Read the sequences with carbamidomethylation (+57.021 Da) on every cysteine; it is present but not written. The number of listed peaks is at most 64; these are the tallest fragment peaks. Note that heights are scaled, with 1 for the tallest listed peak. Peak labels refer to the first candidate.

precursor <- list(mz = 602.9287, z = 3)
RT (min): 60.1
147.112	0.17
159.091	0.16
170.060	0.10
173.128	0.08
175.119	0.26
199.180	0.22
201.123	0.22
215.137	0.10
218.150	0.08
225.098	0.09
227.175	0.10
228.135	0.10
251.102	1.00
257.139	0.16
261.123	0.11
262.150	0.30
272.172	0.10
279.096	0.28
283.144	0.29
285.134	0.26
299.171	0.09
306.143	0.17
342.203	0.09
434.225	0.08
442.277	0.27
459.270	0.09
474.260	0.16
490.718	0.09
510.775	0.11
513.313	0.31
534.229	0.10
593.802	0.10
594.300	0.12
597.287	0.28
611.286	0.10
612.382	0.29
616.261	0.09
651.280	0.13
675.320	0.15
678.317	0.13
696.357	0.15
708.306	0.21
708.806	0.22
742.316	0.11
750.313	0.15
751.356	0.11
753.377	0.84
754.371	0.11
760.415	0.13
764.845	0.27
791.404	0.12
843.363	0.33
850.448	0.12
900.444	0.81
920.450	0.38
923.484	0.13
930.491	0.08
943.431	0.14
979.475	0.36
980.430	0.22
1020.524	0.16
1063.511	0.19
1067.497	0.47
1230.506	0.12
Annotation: 175.119 -> y1 +R, 611.286 -> y5, 306.143 -> y5²⁺, 742.316 -> y6 +M, 843.363 -> y7 +T, 980.430 -> y8 +H, 490.718 -> y8²⁺, 534.229 -> y9²⁺ +S, 1230.506 -> y10 +Y, 651.280 -> y11²⁺ +A, 708.306 -> y12²⁺ +N, 764.845 -> y13²⁺ +I, 279.096 -> b2 +DY, 251.102 -> a2, 299.171 -> internal INA, 708.806 -> y12²⁺ isotope
What it could be:
- DYINAYSHTMSEYGR (0.99)
Mods: none | Formula: C78H111N21O27S | Theoretical neutral mass: 1805.7679 Da | Share of listed intensity explained: 28% | Cleavages seen: 10 of 14 | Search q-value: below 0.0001 | Organism: Homo sapiens | Stretches of unproven order: D1-Y2, S11-G14
Probably co-isolated: AAYFGVYDTAK [z=2] - 147.112 -> y1, 218.150 -> y2, 434.225 -> y4, 597.287 -> y5, 696.357 -> y6, 753.377 -> y7, 900.444 -> y8, 1063.511 -> y9

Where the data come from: The sample was prepared from Homo sapiens. Recorded for this sample: material: retinal pigment epithelium, organelle-enriched fraction; clinical group: early AMD (Minnesota Grading System stage 2). Proteins were digested with trypsin. Run on Orbitrap Fusion Lumos.